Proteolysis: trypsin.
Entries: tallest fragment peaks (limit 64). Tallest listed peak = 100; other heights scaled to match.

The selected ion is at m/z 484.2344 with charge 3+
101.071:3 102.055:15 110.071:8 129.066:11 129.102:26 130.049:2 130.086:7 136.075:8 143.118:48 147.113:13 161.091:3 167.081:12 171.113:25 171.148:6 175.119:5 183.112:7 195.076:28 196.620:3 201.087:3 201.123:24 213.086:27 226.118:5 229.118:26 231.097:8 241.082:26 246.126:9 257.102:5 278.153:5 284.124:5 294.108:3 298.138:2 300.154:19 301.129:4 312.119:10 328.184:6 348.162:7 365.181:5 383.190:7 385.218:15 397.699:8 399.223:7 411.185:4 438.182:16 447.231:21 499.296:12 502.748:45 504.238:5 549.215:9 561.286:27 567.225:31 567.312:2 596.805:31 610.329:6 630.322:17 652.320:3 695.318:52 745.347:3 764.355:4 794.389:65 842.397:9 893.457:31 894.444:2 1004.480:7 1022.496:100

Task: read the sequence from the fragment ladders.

Taking the precursor at m/z 484.2344 with its charge of 3+, we get a neutral mass of 1449.681 Da.

The y ions, taken from the C-terminus, build up from water plus a proton (19.018):
y1 147.113: +128.095 = K
y2 278.153: +131.040 = M
y3 438.182: +160.029 = C(+57.02)
y4 567.225: +129.043 = E
y5 695.318: +128.093 = K
y6 794.389: +99.071 = V
y7 893.457: +99.068 = V
y8 1022.496: +129.039 = E
From the final y ion to the full peptide (MH+): 428.19 = an open gap

These steps get as far as {428.19}EVVKEC(+57.02)MK, leaving the gaps open.

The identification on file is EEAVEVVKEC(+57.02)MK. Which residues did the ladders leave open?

EEAV weighs 428.191, for the gap of 428.19.
Its calculated mass is 1449.684 Da, and the precursor gives 1449.681.

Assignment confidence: very strong
Annotated peaks: 102.055: a1, 129.102: y1-H2O, 130.086: y1-NH3, 143.118: AV-CO internal, 147.113: y1, 171.113: AV internal, 201.087: EA internal, 201.123: VE-CO internal, 229.118: VE internal, 231.097: a2, 241.082: b2-H2O, 278.153: y2, 300.154: EAV internal, 312.119: b3-H2O, 328.184: VEV internal, 348.162: y5++, 397.699: y6++, 399.223: AVEV internal, 411.185: b4-H2O, 438.182: y3, 447.231: y7++, 502.748: y8-H2O++, 549.215: y4-H2O, 561.286: y9++, 567.225: y4, 596.805: y10++, 652.320: y11-H2O++, 695.318: y5, 794.389: y6, 893.457: y7, 1004.480: y8-H2O, 1022.496: y8
Another precursor seems to contribute: RVEPQPDPEAWK (3+, m/z 484.58): 385.218: b3, 610.329: b5, 630.322: y5, 745.347: y6, 842.397: y7